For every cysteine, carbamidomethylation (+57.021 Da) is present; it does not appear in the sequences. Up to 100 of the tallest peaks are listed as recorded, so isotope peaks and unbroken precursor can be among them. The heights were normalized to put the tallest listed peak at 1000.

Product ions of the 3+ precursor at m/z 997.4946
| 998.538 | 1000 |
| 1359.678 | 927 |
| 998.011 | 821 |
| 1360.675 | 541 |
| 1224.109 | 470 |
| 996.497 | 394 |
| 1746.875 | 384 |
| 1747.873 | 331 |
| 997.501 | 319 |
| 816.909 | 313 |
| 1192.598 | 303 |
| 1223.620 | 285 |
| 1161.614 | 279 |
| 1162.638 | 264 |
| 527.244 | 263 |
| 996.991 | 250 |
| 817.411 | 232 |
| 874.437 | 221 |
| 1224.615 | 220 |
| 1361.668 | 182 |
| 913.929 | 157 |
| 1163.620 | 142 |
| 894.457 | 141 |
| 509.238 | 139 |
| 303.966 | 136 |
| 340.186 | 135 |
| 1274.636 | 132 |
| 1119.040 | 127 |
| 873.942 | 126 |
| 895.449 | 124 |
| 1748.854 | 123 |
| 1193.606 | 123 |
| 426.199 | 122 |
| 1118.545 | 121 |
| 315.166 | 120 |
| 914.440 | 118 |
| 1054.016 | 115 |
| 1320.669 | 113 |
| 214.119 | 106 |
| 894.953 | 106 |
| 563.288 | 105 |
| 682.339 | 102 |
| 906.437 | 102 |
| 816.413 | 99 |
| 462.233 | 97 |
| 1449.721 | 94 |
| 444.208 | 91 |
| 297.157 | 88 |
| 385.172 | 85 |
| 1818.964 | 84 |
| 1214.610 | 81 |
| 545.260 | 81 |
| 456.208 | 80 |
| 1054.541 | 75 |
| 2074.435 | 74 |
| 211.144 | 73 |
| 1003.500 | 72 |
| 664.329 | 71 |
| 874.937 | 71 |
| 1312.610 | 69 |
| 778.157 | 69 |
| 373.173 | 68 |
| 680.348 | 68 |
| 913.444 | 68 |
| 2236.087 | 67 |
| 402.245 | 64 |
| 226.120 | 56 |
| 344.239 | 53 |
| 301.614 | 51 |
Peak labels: 1746.88 [y17] | 1747.87 [y17 isotope] | 997.50 [precursor+++] | 816.91 [y16-NH3++] | 1192.60 [y11] | 1223.62 [y24++] | 527.24 [b6-H2O] | 817.41 [y16-NH3++ isotope] | 874.44 [y17++ isotope] | 340.19 [PIE internal] | 1119.04 [y22++ isotope] | 873.94 [y17++] | 1193.61 [y11 isotope] | 426.20 [b5-H2O] | 1118.55 [y22++] | 315.17 [b4] | 1054.02 [y21++] | 1320.67 [y13] | 214.12 [b3] | 816.41 [y16-H2O++] | 1449.72 [y14] | 444.21 [b5] | 297.16 [b4-H2O] | 1214.61 [y24-H2O++] | 545.26 [b6] | 1003.50 [y20++] | 874.94 [y17++ 2nd isotope] | 373.17 [AATE internal] | 2236.09 [y22] | 226.12 [GAP internal]
Sequence: AAATETPIETSTAPSLEGAPKETSETSVSK [very likely, 90%]
Formula: C125H208N32O52
Bonds covered: 11 of 29
Organism: Mus musculus
Neutral mass: 2989.462 Da

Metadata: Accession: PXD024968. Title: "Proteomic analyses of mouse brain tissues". Taxonomy: Mus musculus. Digestion: trypsin. Peptides were fragmented with HCD and the spectra were recorded on Q Exactive HF.